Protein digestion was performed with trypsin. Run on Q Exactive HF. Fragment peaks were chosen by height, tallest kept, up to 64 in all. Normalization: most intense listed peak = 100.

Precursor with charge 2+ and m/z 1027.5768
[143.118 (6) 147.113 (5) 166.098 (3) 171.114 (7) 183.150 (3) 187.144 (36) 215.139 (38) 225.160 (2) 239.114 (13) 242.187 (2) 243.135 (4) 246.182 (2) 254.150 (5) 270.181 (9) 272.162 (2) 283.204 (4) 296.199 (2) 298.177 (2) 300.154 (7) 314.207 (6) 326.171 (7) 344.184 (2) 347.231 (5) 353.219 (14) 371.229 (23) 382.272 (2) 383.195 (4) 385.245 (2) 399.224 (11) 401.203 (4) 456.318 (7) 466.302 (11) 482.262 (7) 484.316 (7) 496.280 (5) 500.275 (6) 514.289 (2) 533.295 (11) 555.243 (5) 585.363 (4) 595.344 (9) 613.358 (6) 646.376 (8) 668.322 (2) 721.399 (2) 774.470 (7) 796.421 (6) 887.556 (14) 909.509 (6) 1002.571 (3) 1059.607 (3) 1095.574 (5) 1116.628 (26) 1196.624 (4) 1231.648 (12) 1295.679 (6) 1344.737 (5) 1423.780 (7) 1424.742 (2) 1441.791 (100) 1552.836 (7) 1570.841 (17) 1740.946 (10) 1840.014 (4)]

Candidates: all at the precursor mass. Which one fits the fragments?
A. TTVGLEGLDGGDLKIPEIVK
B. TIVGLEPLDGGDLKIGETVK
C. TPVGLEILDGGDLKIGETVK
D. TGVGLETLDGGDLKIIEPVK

Best fit: B
Matched b and y ions: 3 for A, 22 for B, 13 for C and 3 for D.

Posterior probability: 0.99
Assigned peaks:
143.118 internal-GL-CO
147.113 y1
171.114 internal-GL
187.144 a2
215.139 b2
242.187 internal-LK
243.135 internal-LE
246.182 y2
270.181 internal-IVG
296.199 b3-H2O
300.154 internal-GLE
314.207 b3
326.171 internal-PLD
347.231 y3
353.219 b4-H2O
371.229 b4
383.195 internal-PLDG
399.224 internal-VGLE
401.203 internal-IGET
456.318 a5
466.302 b5-H2O
484.316 b5
533.295 y5
555.243 internal-PLDGGD
585.363 a6
595.344 b6-H2O
613.358 b6
646.376 y6
721.399 y14²⁺
774.470 y7
887.556 y8
1002.571 y9
1059.607 y10
1116.628 y11
1231.648 y12
1344.737 y13
1423.780 y14-H2O
1441.791 y14
1552.836 y15-H2O
1570.841 y15
1740.946 y17
1840.014 y18